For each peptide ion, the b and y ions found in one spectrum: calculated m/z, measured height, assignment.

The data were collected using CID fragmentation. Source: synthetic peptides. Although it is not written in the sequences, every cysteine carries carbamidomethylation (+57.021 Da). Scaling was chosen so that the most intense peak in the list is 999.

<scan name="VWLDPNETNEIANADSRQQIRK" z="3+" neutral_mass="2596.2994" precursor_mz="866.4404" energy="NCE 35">
<mz>286.155 399.239 458.278 514.266 544.357 643.850 672.415 700.392 725.362 821.935 854.404 872.458 915.548 994.001 1027.482 1042.528 1091.512 1100.041 1148.054 1156.583 1215.655</mz>
<relInt>120 40 50 90 10 20 10 10 10 20 10 10 20 20 10 999 30 529 30 909 10</relInt>
<annotation>"b2" "b3" "y7++" "b4" "y4" "y11++" "y5" "y12++" "b6" "y14++" "b7" "y15++" "y7" "y17++" "b18++" "y18++" "b19++" "y19++" "b20++" "y20++" "y10"</annotation>
</scan>

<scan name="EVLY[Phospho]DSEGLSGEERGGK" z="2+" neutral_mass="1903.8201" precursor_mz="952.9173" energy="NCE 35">
<mz>342.202 417.257 466.743 546.299 559.775 585.232 603.291 660.805 675.342 700.259 732.363 782.320 787.291 819.396 822.843 838.862 851.354 879.865 888.396 916.334 932.480 973.355 989.501 1086.439 1118.544 1173.471 1205.576 1230.493 1320.603 1359.535 1488.578 1563.632 1644.679 1676.716 1758.722</mz>
<relInt>20 90 20 150 20 20 190 90 100 110 210 180 80 689 30 300 30 90 999 270 130 30 330 130 90 30 529 30 160 40 20 60 30 20 60</relInt>
<annotation>"b3" "y4" "y9++" "y5" "y11++" "b4" "y12++" "y13++" "y6" "b5" "y7" "y14++" "b6" "y8" "b14++" "y15++" "b15++" "b16++" "y16++" "b7" "y9" "b8" "y10" "b9" "y11" "b10" "y12" "b11" "y13" "b12" "b13" "y14" "b14" "y15" "b16"</annotation>
</scan>

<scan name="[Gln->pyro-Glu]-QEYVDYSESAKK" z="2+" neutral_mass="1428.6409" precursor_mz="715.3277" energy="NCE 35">
<mz>275.208 346.245 404.145 406.711 433.277 464.225 503.214 513.759 562.320 595.290 618.241 649.352 781.304 812.415 868.336 927.442 1026.510</mz>
<relInt>20 10 310 30 100 20 240 130 80 200 250 430 90 669 20 999 100</relInt>
<annotation>"y2" "y3" "b3" "y7++" "y4" "y8++" "b4" "y9++" "y5" "y10++" "b5" "y6" "b6" "y7" "b7" "y8" "y9"</annotation>
</scan>

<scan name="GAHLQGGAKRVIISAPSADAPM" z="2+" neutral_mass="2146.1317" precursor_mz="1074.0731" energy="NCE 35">
<mz>379.209 507.267 564.289 651.394 688.297 692.347 694.910 730.428 759.334 820.442 822.471 846.366 857.989 915.503 941.514 951.021 959.450 976.544 999.548 1010.044 1188.696 1301.780 1327.704 1388.812 1455.799 1459.849 1583.857 1640.879 1768.937 1901.035</mz>
<relInt>30 40 20 20 140 30 20 70 40 20 30 40 80 999 70 699 30 30 40 120 140 210 40 40 20 260 10 40 20 10</relInt>
<annotation>"b4" "b5" "b6" "b13++" "y7" "b8" "b14++" "b15++" "y8" "b9" "b17++" "y9" "b18++" "b19++" "y19++" "b20++" "y10" "b10" "b21++" "y20++" "b12" "b13" "y13" "b14" "y14" "b15" "y16" "y17" "y18" "b20"</annotation>
</scan>

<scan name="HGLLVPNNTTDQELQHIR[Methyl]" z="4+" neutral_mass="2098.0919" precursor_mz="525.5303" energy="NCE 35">
<mz>189.135 195.088 220.142 227.478 260.666 302.219 308.172 309.192 313.179 340.714 366.214 405.235 418.886 421.256 423.235 439.278 456.900 469.264 473.759 494.915 520.324 560.288 567.336 577.302 581.796 597.983 599.967 617.377 627.826 635.678 637.662 645.826 654.685 680.420 684.847 710.347 731.420 741.868 790.395 809.463 845.463 953.013</mz>
<relInt>30 20 10 10 30 40 30 60 20 60 50 20 60 240 100 80 70 150 410 40 999 10 130 659 40 10 50 90 290 40 30 40 30 90 290 20 70 130 230 20 20 10</relInt>
<annotation>"y1" "b2" "y3++" "y5+++" "b5++" "y2" "b3" "b6++" "y7+++" "y5++" "b7++" "y6++" "y10+++" "b4" "b8++" "y3" "y11+++" "y7++" "b9++" "y12+++" "b5" "y14+++" "y4" "y9++" "b11++" "y15+++" "b16+++" "b6" "y10++" "y16+++" "b17+++" "b12++" "y17+++" "y5" "y11++" "b13++" "b7" "y12++" "y13++" "y6" "b8" "y16++"</annotation>
</scan>